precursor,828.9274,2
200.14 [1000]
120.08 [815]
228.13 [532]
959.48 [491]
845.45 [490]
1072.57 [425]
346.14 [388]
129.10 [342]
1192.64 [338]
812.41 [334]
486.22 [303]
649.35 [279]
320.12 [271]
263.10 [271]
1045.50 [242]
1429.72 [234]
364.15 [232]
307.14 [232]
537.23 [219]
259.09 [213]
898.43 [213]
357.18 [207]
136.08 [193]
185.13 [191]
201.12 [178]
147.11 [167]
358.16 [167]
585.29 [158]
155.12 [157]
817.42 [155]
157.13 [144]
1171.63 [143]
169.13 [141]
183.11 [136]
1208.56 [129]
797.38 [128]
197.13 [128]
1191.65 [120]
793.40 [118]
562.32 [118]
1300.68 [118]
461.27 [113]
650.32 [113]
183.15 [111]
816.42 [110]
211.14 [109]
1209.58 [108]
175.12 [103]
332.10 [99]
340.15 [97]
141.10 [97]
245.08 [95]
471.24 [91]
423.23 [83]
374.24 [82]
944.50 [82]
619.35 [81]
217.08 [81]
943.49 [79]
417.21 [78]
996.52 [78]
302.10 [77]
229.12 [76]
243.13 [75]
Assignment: NIEEVLFYSTSNLK
Conf.: 99%
Chemical formula: C75H117N17O25
Calculated monoisotopic mass: 1655.8407 Da
Error: -0.2 ppm
Matched intensity: 54%
Bonds covered: 11 of 13
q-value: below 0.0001
Protein: PB1 domain-containing protein (NEMVEDRAFT_v1g243127, A7S631)
Neutral mass: 1655.840 Da
Stretches of unproven order: N1-I2, N12-L13
Interpreted peaks: 120.08: Imm-F; 129.10: y1-18; 136.08: Imm-Y; 147.11: y1; 200.14: a2; 201.12: internal-EV-28; 228.13: b2; 229.12: internal-EV; 243.13: internal-IE; 259.09: internal-EE; 340.15: b3-17; 357.18: b3; 358.16: internal-EEV; 374.24: y3; 461.27: y4; 471.24: y8-18^2; 486.22: b4; 562.32: y5; 585.29: b5; 649.35: y6; 812.41: y7; 959.48: y8; 1072.57: y9; 1171.63: y10; 1300.68: y11; 1429.72: y12

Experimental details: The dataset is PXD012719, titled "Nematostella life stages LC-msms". The origin of the sample is Nematostella vectensis. Digestion was done with trypsin. Note that the data were acquired on Q Exactive with HCD fragmentation.